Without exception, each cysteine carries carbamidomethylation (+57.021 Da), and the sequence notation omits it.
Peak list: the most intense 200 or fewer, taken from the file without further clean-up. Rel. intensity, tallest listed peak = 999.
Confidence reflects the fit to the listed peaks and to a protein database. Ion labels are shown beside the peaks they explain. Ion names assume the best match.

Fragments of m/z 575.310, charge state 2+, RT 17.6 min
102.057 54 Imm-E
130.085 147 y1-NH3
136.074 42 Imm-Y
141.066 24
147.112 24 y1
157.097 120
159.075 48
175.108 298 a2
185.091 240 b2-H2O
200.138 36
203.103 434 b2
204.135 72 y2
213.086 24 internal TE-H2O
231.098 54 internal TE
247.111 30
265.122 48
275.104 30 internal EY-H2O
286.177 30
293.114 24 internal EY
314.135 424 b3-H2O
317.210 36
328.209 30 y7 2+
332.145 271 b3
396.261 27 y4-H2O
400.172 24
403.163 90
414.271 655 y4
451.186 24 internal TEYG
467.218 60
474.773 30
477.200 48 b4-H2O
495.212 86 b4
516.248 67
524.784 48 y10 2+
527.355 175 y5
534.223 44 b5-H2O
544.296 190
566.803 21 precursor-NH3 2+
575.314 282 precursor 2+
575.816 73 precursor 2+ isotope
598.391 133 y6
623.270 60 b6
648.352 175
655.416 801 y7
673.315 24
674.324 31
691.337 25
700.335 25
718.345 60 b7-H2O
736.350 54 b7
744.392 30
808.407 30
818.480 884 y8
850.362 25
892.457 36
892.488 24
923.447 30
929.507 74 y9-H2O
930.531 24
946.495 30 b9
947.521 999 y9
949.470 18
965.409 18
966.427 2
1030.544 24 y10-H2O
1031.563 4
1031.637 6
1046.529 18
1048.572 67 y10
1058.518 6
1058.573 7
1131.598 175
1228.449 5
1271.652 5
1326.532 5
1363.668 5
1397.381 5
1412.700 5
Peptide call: TTEYGALPLGK, probability 0.99
PTMs: none | Order not fixed by the main ion series: P8-L9

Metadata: Conditions of this sample: organism: Schwanniomyces etchellsii; strain: CECT 11406; material: yeast cells. Protein cleavage by trypsin. Spectrometer: TripleTOF 6600+.